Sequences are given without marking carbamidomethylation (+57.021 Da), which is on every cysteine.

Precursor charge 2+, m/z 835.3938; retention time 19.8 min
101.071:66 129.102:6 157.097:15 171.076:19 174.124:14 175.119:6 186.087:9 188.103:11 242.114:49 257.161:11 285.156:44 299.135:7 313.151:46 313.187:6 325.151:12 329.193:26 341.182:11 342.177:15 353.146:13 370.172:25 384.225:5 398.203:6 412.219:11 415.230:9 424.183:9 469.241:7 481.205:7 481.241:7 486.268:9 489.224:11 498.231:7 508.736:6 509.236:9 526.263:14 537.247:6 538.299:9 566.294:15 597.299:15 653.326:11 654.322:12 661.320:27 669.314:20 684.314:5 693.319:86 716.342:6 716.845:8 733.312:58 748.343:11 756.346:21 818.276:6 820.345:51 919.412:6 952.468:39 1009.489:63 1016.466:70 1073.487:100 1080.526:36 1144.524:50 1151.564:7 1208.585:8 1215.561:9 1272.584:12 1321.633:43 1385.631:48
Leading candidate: VGQP[Oxidation]GAAGPVSPM[Oxidation]CPGR
Estimated confidence: fair
Alternatives: VGQP[Oxidation]GAAGPVSP[Oxidation]MCPGR, speculative
Protein match: Alpha-2-HS-glycoprotein (Ahsg, P29699) | Protein positions: 323-339 | Neutral mass: 1668.773 Da
Fragment ions (best match):
m/z 1073.487: y10
m/z 693.319: y14 2+
m/z 1016.466: y9
m/z 101.071: imm. Q
m/z 1009.489: y10-CH4SO
m/z 733.312: y6
m/z 820.345: y7
m/z 1144.524: y11
m/z 242.114: internal QP[Oxidation]
m/z 1385.631: y14
m/z 313.151: internal P[Oxidation]GAA
m/z 285.156: b3
m/z 1321.633: y14-CH4SO
m/z 952.468: y9-CH4SO
m/z 1080.526: y11-CH4SO
m/z 661.320: y14-CH4SO 2+
m/z 329.193: y3
m/z 370.172: internal QP[Oxidation]GA
m/z 756.346: y7-CH4SO
m/z 669.314: y6-CH4SO
m/z 171.076: internal P[Oxidation]G
m/z 157.097: b2
m/z 597.299: b7
m/z 526.263: b6
m/z 1272.584: y13
m/z 654.322: b8
m/z 748.343: y15-H2O 2+
m/z 341.182: internal GPVS
m/z 257.161: a3
m/z 489.224: y4
m/z 1215.561: y12
m/z 509.236: b6-NH3
m/z 186.087: internal GQ
m/z 1208.585: y13-CH4SO
m/z 1151.564: y12-CH4SO
m/z 299.135: internal GQP[Oxidation]
m/z 508.736: y9 2+
m/z 175.119: y1
m/z 919.412: y8
m/z 537.247: y10 2+
m/z 129.102: a2
m/z 398.203: b4
m/z 684.314: y14-H2O 2+

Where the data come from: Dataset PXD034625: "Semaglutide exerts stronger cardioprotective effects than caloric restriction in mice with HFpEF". Organism(s): Mus musculus. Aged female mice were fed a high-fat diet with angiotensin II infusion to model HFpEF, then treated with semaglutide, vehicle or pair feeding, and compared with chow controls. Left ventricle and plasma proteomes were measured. Sample conditions: material: blood plasma. Peptides were generated by digestion with trypsin. The method of fragmentation was HCD.